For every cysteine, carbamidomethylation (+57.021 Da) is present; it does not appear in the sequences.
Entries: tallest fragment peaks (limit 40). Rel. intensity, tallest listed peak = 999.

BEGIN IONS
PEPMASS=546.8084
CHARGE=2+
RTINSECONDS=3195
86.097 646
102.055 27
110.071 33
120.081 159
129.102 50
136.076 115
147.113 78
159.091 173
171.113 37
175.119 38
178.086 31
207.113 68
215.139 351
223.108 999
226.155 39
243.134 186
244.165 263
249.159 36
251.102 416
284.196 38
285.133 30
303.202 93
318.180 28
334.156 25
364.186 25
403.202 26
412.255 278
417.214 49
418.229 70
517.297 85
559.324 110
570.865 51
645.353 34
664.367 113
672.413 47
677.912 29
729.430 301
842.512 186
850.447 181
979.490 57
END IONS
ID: SYLGLFPAPK
How sure: 99%
Other possibilities: none found
Mods: none; Cleavages seen: 7 of 9; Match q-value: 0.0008; From protein: C-type lectin domain-containing protein (PSYICH_LOCUS7858, A0A9P0CV04); Location: 77-86; Observed mass: 1091.602 Da; Stretches of unproven order: S1-Y2, P7-A8
Identified fragments:
86.10,L/I immonium
120.08,F immonium
129.10,y1-18
136.08,Y immonium
147.11,y1
171.11,LG internal
223.11,a2
226.16,y2-18
244.17,y2
251.10,b2
284.20,LGL internal
318.18,GLF internal
364.19,b3
403.20,b4-18
412.26,y4
559.32,y5
672.41,y6
729.43,y7
842.51,y8

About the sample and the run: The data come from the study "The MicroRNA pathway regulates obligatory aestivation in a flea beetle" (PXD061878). The biological source of the sample is Psylliodes chrysocephalus. Recorded for this sample: material: whole body, adult females (pool of 4). The digest was prepared with trypsin. Spectra were recorded on Q Exactive using HCD fragmentation.